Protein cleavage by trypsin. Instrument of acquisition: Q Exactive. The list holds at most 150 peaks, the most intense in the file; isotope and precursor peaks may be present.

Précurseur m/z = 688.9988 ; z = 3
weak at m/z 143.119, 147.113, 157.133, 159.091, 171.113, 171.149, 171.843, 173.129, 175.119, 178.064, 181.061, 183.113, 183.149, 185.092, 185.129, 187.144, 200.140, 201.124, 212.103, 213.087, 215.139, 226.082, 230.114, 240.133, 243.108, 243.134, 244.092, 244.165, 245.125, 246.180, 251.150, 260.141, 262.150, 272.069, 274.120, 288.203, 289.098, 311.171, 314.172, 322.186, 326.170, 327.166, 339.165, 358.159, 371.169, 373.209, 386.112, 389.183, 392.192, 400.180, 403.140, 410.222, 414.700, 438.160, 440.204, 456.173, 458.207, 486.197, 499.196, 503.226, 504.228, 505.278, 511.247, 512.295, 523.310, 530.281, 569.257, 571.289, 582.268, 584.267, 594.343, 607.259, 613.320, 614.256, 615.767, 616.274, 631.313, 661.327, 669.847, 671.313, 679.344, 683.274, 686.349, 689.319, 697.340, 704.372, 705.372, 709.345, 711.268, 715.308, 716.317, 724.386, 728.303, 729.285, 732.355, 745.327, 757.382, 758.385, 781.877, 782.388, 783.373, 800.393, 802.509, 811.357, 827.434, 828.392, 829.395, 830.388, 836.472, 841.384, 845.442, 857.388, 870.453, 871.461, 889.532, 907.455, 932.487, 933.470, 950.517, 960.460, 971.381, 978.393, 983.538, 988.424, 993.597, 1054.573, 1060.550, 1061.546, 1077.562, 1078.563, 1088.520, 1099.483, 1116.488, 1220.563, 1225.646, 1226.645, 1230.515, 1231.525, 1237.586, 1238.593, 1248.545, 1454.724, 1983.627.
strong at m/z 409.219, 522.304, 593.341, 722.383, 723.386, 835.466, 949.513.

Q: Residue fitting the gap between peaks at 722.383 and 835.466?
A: gap=113.083; residue=leucine or isoleucine (L/I); residue mass=113.084

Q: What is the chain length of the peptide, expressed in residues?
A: Peptide length = 17 residues.

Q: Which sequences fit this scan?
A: MKENPDIC(cam)QNLEALFSR (0.99)

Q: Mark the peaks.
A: int(AL-CO) (157.133); y1 (175.119); int(PD-CO) (185.092); int(AL) (185.129); int(NP) (212.103); int(PD) (213.087); int(LE-CO) (215.139); int(EN-H2O) (226.082); b4-H2O²⁺ (243.108); int(LE) (243.134); int(EN) (244.092); y2-NH3 (245.125); b2 (260.141); y2 (262.150); int(IC(cam)) (274.120); int(C(cam)Q) (289.098); int(LEA) (314.172); int(PDI) (326.170); b6²⁺ (358.159); b3-H2O (371.169); b3 (389.183); y3-NH3 (392.192); int(C(cam)QN) (403.140); y3 (409.219); y3 M+1 (410.222); b7²⁺ (414.700); int(ENPD) (456.173); b4-NH3 (486.197); b4 (503.226); b4 M+1 (504.228); y4-NH3 (505.278); y4 (522.304); y4 M+1 (523.310); y9-H2O²⁺ (530.281); b5-H2O (582.268); y5 (593.341); y5 M+1 (594.343); b10-NH3²⁺ (607.259); int(PDIC(cam)Q) (614.256); b10²⁺ (615.767); b10²⁺ M+1 (616.274); y6-H2O (704.372); y6-H2O M+1 (705.372); b6 (715.308); b6 M+1 (716.317); y6 (722.383); y6 M+1 (723.386); y6 M+2 (724.386); int(PDIC(cam)QN) (728.303); y13²⁺ (781.877); a7 (800.393); b7-NH3 (811.357); b7 (828.392); b7 M+1 (829.395); y7 (835.466); y7 M+1 (836.472); y8-NH3 (932.487); y8 (949.513); y8 M+1 (950.517); b8 (988.424); y9-NH3 (1060.550); y9-NH3 M+1 (1061.546); y9 (1077.562); y9 M+1 (1078.563); b9 (1116.488); y10-NH3 (1220.563); b10 (1230.515); b10 M+1 (1231.525); y10 (1237.586); y10 M+1 (1238.593)

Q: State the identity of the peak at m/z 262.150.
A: Identity of m/z 262.150: y2 - the last 2 residues (SR), charge 1+.

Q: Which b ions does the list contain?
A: b2, b3, b4, b6, b7, b8, b9 and b10.

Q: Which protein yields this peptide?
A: Uncharacterized protein (M513_06559, A0A085M5M9), residues 526 to 542 (not unique: other genes encoding it, 1).